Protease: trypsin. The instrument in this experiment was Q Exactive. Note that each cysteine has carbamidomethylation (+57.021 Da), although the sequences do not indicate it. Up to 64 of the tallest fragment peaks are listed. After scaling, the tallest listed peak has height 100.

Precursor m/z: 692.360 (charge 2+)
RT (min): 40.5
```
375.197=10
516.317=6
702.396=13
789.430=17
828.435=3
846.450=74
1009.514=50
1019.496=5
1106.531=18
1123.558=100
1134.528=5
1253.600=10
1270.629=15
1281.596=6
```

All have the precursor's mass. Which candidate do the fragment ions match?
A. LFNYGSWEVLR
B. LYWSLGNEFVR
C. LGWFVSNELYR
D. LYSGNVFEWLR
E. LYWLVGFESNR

Chosen: A (LFNYGSWEVLR). Series b and y, matched ions: 7 for A, 1 for B, 1 for C, 1 for D and 1 for E.

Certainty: 99%
Annotation: y4 516.317; y5 702.396; y6 789.430; y7-H2O 828.435; y7 846.450; y8 1009.514; y9-NH3 1106.531; y9 1123.558; y10-NH3 1253.600; y10 1270.629